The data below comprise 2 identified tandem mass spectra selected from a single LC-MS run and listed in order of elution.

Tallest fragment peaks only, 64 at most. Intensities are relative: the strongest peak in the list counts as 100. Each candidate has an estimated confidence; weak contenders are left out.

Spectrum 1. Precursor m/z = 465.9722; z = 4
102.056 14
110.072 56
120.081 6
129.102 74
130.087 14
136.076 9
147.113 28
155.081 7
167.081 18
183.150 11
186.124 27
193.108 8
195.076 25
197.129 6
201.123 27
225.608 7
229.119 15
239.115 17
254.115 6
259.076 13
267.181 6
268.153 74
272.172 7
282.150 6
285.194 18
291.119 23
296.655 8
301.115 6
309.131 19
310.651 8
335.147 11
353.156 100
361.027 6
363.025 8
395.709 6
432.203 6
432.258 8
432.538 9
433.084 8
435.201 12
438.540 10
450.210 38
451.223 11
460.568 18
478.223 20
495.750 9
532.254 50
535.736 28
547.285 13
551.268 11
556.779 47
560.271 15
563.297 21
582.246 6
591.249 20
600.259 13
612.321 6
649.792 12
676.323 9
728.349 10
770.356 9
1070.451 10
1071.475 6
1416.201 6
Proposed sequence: HTNPIVEN(+0.98)GQTHPC(+57.02)QK [secure, 99%]
PTMs: deamidation on N8 and carbamidomethylation on C14; Bond coverage: 11 of 15; Species: Mus musculus; Observed mass: 1859.860 Da
Peak annotations: 102.06 -> immonium E, 110.07 -> immonium H, 129.10 -> y1-H2O, 130.09 -> y1-NH3, 147.11 -> y1, 201.12 -> internal VE-CO, 225.61 -> b4++, 229.12 -> internal VE, 239.12 -> b2, 282.15 -> b5++, 301.12 -> internal N(+0.98)GQ, 335.15 -> b3-H2O, 353.16 -> b3, 432.20 -> b4-H2O, 435.20 -> y3, 450.21 -> b4, 478.22 -> y8++, 532.25 -> y4, 535.74 -> y9++, 563.30 -> b5, 591.25 -> y10-H2O++, 600.26 -> y10++, 649.79 -> y11++, 770.36 -> y6

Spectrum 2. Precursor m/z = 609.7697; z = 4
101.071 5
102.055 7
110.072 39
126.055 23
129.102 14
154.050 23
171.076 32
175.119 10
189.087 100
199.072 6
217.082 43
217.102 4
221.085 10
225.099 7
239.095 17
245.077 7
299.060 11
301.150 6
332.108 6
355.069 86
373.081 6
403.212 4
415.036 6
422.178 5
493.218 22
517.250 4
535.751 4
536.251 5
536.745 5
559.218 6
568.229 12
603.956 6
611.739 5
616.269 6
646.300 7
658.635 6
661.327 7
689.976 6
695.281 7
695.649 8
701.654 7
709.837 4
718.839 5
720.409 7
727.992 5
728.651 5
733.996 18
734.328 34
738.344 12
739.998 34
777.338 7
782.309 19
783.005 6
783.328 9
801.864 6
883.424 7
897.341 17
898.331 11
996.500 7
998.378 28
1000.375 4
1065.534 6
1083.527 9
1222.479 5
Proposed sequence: SEDENTRPVAISHTDSSDASC(+57.02)R selected as M+2 [secure, 99%]
PTMs: carbamidomethylation on C21; Bond coverage: 14 of 21; Species: Mus musculus; Observed mass: 2435.050 Da (M+2 peak)
Peak annotations: 102.06 -> immonium E, 110.07 -> immonium H, 175.12 -> y1, 189.09 -> a2, 199.07 -> b2-H2O, 217.08 -> b2, 225.10 -> internal SH, 245.08 -> internal ED, 332.11 -> b3, 422.18 -> y3, 493.22 -> y4, 559.22 -> y10-H2O++, 568.23 -> y10++, 611.74 -> y11++, 658.64 -> y18+++, 695.28 -> y6, 701.65 -> y19+++, 709.84 -> b13-H2O++, 718.84 -> b13++, 740.00 -> y20+++, 782.31 -> y7, 783.01 -> y21+++, 801.86 -> y15++, 897.34 -> y8, 998.38 -> y9, 1222.48 -> y11

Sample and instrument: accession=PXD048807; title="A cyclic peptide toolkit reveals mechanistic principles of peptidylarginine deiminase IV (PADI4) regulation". Species of origin: Mus musculus. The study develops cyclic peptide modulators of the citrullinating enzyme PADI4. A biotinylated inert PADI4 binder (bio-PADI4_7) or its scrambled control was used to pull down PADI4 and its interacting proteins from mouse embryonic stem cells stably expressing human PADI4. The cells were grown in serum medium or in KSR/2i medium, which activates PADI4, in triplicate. Experimental condition: strain: E14 mouse embryonic stem cells; material: cell lysate; genotype: stable expression of human PADI4; extract: cyclic peptide pull-down. Proteolytic enzyme: trypsin. The measurements used Q Exactive as the mass spectrometer and HCD for fragmentation.